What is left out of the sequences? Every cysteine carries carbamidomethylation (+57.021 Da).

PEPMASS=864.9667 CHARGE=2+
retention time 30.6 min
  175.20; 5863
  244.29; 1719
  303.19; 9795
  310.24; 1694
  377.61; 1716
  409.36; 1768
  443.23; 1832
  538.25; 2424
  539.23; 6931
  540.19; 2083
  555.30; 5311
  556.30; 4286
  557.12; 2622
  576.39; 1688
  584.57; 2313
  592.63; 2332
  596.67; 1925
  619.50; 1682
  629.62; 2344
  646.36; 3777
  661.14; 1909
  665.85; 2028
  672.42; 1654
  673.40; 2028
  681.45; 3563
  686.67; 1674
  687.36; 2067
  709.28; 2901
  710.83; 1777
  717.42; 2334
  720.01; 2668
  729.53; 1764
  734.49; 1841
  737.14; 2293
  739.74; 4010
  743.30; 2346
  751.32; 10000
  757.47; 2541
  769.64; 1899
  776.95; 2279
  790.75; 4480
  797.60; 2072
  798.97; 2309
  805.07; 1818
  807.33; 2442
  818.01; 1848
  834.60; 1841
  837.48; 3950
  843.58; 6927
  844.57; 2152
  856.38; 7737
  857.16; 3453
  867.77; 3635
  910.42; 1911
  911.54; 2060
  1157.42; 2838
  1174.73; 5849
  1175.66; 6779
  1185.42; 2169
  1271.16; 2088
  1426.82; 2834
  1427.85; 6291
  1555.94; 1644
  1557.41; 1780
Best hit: VEVARPASTATTIEQR, 99%
Mods: none
Formula: C72H125N23O26
Intensity explained: 33%
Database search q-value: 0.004
Measured neutral mass: 1727.919 Da
Residues whose order the peaks leave open: V1-E2, V3-A4, A7-T9, A10-T11, T12-E14
Assigned peaks: 175.20 -> y1+; 303.19 -> y2+; 310.24 -> b3-H2O+; 538.25 -> b5-NH3+; 539.23 -> y10++; 555.30 -> b5+; 646.36 -> y5+; 665.85 -> y12++; 751.32 -> y14++; 856.38 -> p-H2O++; 911.54 -> b9+; 1174.73 -> y11+; 1426.82 -> b14+

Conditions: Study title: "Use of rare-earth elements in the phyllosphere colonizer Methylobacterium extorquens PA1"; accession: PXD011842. The sample was sourced from Methylorubrum extorquens PA1. Recorded for this sample: strain: PA1; material: bacterial cells. Digestion: trypsin. Instrument: Orbitrap Fusion, HCD. Low-resolution MS/MS; allow 0.5 m/z on fragment masses.